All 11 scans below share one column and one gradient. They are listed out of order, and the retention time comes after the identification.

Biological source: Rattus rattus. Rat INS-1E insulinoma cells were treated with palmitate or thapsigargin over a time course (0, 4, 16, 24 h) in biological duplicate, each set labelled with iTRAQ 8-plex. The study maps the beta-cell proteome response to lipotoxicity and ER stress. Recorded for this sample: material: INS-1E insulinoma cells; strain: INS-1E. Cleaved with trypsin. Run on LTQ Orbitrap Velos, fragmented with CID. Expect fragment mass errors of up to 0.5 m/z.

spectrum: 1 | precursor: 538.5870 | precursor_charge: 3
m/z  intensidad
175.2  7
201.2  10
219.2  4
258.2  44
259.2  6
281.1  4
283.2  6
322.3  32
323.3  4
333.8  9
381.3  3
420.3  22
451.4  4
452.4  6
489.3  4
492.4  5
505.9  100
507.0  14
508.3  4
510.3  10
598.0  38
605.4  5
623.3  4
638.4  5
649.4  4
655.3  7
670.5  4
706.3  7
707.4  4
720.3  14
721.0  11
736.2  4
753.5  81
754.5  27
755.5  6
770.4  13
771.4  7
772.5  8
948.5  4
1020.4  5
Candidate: [iTRAQ8plex]-DSYYDRGYDR (prob. 0.99)
Peaks accounted for: 175.2 is y1 | 333.8 is y5++ | 420.3 is b1 | 489.3 is b2-H2O | 492.4 is y4-H2O | 510.3 is y4 | 598.0 is y9++ | 649.4 is y5-NH3 | 670.5 is b3 | 720.3 is b9++ | 948.5 is b5
RT: 15.9 min

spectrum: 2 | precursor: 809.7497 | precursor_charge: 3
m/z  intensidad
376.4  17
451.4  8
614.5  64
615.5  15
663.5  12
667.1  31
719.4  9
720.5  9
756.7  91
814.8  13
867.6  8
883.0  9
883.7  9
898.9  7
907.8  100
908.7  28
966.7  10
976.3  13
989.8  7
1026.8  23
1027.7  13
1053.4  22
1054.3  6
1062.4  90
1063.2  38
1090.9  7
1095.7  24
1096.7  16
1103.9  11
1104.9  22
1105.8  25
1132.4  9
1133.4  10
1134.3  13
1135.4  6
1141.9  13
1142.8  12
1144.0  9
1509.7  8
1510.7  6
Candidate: [iTRAQ8plex]-ATGEGFVEFRNDADYK[iTRAQ8plex] (prob. 0.99)
Peaks accounted for: 376.4 is b1 | 451.4 is y1 | 614.5 is y2 | 615.5 is y2 M+1 | 663.5 is b4 | 667.1 is y8++ | 720.5 is b5 | 756.7 is b11++ | 814.8 is b12++ | 867.6 is b6 | 883.0 is y12++ | 907.8 is b14++ | 966.7 is b7 | 976.3 is y14++ | 1026.8 is y15++ | 1095.7 is b8 | 1096.7 is b8 M+1
RT: 57.6 min

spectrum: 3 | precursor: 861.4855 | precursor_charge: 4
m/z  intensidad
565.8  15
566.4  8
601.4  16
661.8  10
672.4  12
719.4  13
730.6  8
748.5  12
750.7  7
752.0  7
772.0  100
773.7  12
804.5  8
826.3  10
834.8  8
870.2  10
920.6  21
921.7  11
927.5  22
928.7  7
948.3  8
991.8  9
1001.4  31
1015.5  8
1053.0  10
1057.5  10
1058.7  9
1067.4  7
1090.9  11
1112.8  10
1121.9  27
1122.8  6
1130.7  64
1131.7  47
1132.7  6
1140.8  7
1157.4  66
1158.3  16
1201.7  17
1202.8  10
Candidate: [iTRAQ8plex]-LK[iTRAQ8plex]DM[Oxidation]LIVETADM[Oxidation]LQAPLFTAEALLR (prob. 0.99)
Peaks accounted for: 601.4 is y5 | 672.4 is y6 | 773.7 is y7 | 834.8 is b9++ | 870.2 is b10++ | 920.6 is y8 | 921.7 is y8 M+1 | 927.5 is b11++ | 1001.4 is b12++ | 1053.0 is y19++ | 1057.5 is b13++ | 1121.9 is b14++ | 1130.7 is y10 | 1131.7 is y10 M+1 | 1157.4 is b15++ | 1201.7 is y11 | 1202.8 is y11 M+1
RT: 94.5 min

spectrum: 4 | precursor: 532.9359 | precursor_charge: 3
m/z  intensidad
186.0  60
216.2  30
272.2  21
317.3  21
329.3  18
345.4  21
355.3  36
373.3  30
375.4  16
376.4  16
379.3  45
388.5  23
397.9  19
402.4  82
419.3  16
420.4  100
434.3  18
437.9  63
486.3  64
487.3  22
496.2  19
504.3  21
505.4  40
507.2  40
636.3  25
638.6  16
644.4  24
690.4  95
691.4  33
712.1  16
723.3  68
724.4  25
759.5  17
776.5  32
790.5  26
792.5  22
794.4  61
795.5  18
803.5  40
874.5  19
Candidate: [iTRAQ8plex]-AADQIASEQGM[Oxidation]R (prob. 0.99)
Peaks accounted for: 376.4 is b1 | 379.3 is y3 | 397.9 is y7++ | 419.3 is a2 | 437.9 is b6++ | 507.2 is y4 | 636.3 is y5 | 638.6 is b10++ | 690.4 is b4 | 691.4 is b4 M+1 | 712.1 is b11++ | 723.3 is y6 | 724.4 is y6 M+1 | 794.4 is y7 | 795.5 is y7 M+1 | 803.5 is b5 | 874.5 is b6
RT: 18.0 min

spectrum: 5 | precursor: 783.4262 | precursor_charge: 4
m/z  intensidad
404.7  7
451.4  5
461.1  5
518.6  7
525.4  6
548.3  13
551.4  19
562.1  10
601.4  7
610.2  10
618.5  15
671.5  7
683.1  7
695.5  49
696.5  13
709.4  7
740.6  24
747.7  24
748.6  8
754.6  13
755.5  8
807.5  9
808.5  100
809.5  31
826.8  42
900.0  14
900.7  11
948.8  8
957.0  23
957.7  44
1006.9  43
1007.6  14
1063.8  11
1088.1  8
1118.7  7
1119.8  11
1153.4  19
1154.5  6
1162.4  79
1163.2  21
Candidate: [iTRAQ8plex]-ENFIPTIVNFSAEEISDAIREK[iTRAQ8plex] (prob. 0.99)
Peaks accounted for: 451.4 is y1 | 461.1 is y5++ | 518.6 is y6++ | 548.3 is b2 | 562.1 is y7++ | 618.5 is y8++ | 671.5 is y15+++ | 683.1 is y9++ | 695.5 is b3 | 696.5 is b3 M+1 | 709.4 is y16+++ | 740.6 is b10++ | 747.7 is y10++ | 808.5 is b4 | 809.5 is b4 M+1 | 826.8 is y12++ | 900.0 is y13++ or y21+++ | 957.0 is y14++ | 1006.9 is y15++ | 1119.8 is b7 | 1153.4 is y18-H2O++ | 1162.4 is y18++
RT: 93.9 min

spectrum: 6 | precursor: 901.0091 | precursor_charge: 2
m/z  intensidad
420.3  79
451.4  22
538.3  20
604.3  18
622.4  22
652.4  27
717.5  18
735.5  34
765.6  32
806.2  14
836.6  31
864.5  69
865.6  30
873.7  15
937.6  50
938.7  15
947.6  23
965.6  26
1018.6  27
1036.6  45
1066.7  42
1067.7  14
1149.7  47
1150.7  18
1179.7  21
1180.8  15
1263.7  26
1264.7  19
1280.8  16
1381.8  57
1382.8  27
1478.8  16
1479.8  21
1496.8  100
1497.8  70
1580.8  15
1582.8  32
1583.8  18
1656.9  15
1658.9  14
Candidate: [iTRAQ8plex]-DTTLETALNSK[iTRAQ8plex] (prob. 0.99)
Peaks accounted for: 420.3 is b1 | 451.4 is y1 | 538.3 is y2 | 604.3 is b3-H2O | 622.4 is b3 | 652.4 is y3 | 717.5 is b4-H2O | 735.5 is b4 | 765.6 is y4 | 836.6 is y5 | 864.5 is b5 | 865.6 is b5 M+1 | 937.6 is y6 | 938.7 is y6 M+1 | 947.6 is b6-H2O | 965.6 is b6 | 1018.6 is b7-H2O | 1036.6 is b7 | 1066.7 is y7 | 1067.7 is y7 M+1 | 1149.7 is b8 | 1150.7 is b8 M+1 | 1179.7 is y8 | 1180.8 is y8 M+1 | 1263.7 is b9 | 1264.7 is b9 M+1 | 1280.8 is y9 | 1381.8 is y10 | 1382.8 is y10 M+1
RT: 57.8 min

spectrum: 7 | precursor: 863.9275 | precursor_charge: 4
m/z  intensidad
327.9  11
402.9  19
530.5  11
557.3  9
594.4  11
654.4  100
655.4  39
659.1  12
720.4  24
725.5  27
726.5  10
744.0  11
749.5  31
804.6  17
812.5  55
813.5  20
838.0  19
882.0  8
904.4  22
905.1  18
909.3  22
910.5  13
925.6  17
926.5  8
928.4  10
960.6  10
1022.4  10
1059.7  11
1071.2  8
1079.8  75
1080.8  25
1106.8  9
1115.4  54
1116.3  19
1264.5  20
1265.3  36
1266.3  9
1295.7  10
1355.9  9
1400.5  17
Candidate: [iTRAQ8plex]-IRDDGVVQEEQSRPEDAPSDLSAPHSSAR (prob. 0.99)
Peaks accounted for: 327.9 is y6++ | 402.9 is b4++ | 530.5 is b7++ | 557.3 is y5 | 594.4 is b8++ | 654.4 is y6 | 655.4 is y6 M+1 | 659.1 is b9++ | 720.4 is b16+++ | 725.5 is y7 | 726.5 is y7 M+1 | 744.0 is b17+++ | 804.6 is b4 | 812.5 is y8 | 813.5 is y8 M+1 | 909.3 is b13++ | 925.6 is y9 | 926.5 is y9 M+1 | 960.6 is b6 | 1022.4 is b15++ | 1059.7 is b7 | 1079.8 is b16++ | 1115.4 is b17++ | 1264.5 is b20++ | 1295.7 is y13 | 1355.9 is b22-H2O++ | 1400.5 is b23++
RT: 44.3 min

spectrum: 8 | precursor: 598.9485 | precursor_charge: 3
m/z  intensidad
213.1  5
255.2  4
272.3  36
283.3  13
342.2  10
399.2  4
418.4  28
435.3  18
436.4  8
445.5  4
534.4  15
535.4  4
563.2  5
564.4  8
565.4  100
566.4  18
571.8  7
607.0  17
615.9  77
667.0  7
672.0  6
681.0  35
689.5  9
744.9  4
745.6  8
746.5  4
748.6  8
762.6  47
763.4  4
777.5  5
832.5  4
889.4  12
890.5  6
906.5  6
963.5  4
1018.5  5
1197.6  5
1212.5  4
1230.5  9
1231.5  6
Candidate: [iTRAQ8plex]-LM[Oxidation]PDEGSM[Oxidation]YYPR (prob. 0.99)
Peaks accounted for: 255.2 is y2-NH3 | 272.3 is y2 | 283.3 is b2++ | 418.4 is b1 | 435.3 is y3 | 445.5 is y7++ | 565.4 is b2 | 566.4 is b2 M+1 | 607.0 is y10-H2O++ | 615.9 is y10++ | 672.0 is b9-H2O++ | 681.0 is b9++ | 689.5 is y11++ | 745.6 is y5 | 746.5 is y5 M+1 | 762.6 is b10++ | 777.5 is b4 | 832.5 is y6 | 889.4 is y7 | 890.5 is y7 M+1 | 906.5 is b5 | 963.5 is b6 | 1018.5 is y8 | 1197.6 is b8 | 1212.5 is y10-H2O | 1230.5 is y10 | 1231.5 is y10 M+1
RT: 49.9 min

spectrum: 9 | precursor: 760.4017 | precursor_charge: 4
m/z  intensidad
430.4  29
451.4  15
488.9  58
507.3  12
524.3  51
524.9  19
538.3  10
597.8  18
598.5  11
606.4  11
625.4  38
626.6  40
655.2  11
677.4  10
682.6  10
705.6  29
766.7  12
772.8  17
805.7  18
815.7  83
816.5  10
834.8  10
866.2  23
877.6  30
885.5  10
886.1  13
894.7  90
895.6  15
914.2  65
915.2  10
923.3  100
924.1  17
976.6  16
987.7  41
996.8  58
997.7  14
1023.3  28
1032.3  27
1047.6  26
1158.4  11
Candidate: [iTRAQ8plex]-SDVASLVAFGGTPYTDSDRAVSSK[iTRAQ8plex] (prob. 0.99)
Peaks accounted for: 451.4 is y1 | 488.9 is b7++ | 507.3 is b2 | 538.3 is y2 | 606.4 is b3 | 625.4 is y3 | 626.6 is b10++ | 677.4 is b4 | 705.6 is b12++ | 815.7 is y12++ | 866.2 is y13++ | 877.6 is b6 | 894.7 is y14++ | 923.3 is y15++ | 976.6 is b7 | 996.8 is y16++ | 1032.3 is y17++ | 1047.6 is b8 | 1158.4 is b20++
RT: 67.8 min

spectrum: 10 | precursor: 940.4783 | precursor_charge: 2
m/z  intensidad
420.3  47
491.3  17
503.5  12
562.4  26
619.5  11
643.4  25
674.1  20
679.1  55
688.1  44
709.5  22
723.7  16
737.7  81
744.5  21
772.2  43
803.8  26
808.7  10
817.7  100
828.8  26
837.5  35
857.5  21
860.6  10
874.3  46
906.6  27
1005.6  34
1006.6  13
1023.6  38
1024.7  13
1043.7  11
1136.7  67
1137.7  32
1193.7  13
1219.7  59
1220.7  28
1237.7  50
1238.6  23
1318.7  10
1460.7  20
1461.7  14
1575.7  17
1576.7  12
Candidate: [iTRAQ8plex]-DAAFQSVLTHVC[Carbamidomethyl]LD (prob. 0.99)
Peaks accounted for: 420.3 is b1 | 491.3 is b2 | 562.4 is b3 | 643.4 is y5 | 688.1 is b10++ | 709.5 is b4 | 737.7 is b11++ | 744.5 is y6 | 817.7 is b12++ | 837.5 is b5 | 857.5 is y7 | 874.3 is b13++ | 906.6 is b6-H2O | 1005.6 is b7-H2O | 1023.6 is b7 | 1024.7 is b7 M+1 | 1043.7 is y9 | 1136.7 is b8 | 1137.7 is b8 M+1 | 1219.7 is b9-H2O | 1237.7 is b9 | 1238.6 is b9 M+1 | 1318.7 is y11 | 1460.7 is y13 | 1461.7 is y13 M+1
RT: 77.9 min

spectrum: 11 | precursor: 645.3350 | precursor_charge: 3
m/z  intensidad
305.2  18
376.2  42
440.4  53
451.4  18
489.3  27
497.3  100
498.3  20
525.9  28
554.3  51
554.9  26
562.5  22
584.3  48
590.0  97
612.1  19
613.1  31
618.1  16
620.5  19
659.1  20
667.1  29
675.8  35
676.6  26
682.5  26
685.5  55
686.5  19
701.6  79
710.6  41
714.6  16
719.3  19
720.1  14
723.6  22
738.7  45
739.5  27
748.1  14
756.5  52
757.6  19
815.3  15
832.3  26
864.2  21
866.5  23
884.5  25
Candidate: [Acetyl]-M[Oxidation]DALEK[iTRAQ8plex]GAATSGPAPR (prob. 0.99)
Peaks accounted for: 305.2 is b2 | 376.2 is b3 | 440.4 is y4 | 489.3 is b4 | 497.3 is y5 | 498.3 is y5 M+1 | 525.9 is b6++ | 554.3 is b7++ | 584.3 is y6 | 590.0 is b8++ | 659.1 is y11++ | 667.1 is b10-H2O++ | 675.8 is b10++ | 685.5 is y7 | 686.5 is y7 M+1 | 710.6 is b11-H2O++ | 714.6 is y12-H2O++ | 719.3 is b11++ | 723.6 is y12++ | 748.1 is b12++ | 756.5 is y8 | 757.6 is y8 M+1 | 832.3 is b14++ | 864.2 is y15-H2O++ | 866.5 is y10-H2O | 884.5 is y10
RT: 42.7 min